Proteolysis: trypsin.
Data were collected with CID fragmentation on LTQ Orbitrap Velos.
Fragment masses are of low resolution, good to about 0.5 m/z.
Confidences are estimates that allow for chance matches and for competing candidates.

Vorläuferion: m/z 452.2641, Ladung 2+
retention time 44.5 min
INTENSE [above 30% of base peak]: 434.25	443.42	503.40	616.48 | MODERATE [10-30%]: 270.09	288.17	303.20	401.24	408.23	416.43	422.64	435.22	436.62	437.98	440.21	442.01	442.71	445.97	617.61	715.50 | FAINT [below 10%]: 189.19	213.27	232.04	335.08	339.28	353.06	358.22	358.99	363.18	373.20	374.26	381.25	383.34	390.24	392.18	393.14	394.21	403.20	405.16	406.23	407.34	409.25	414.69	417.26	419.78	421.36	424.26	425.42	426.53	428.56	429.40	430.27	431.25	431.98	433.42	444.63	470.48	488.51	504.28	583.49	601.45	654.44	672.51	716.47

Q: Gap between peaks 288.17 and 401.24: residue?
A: The observed gap, 113.07, agrees with the residue mass of leucine or isoleucine (L/I), 113.08.

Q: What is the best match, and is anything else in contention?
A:
1. STVISIAGR | 99%

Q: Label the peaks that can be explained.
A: 189.19 b2, 270.09 b3-H2O, 288.17 b3, 303.20 y3, 383.34 b4-H2O, 401.24 b4, 416.43 y4, 443.42 p-H2O 2+, 503.40 y5, 504.28 y5 isotope, 601.45 b6, 616.48 y6, 617.61 y6 isotope, 654.44 b7-H2O, 672.51 b7, 715.50 y7, 716.47 y7 isotope

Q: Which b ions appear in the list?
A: b2, b3, b4, b6 and b7.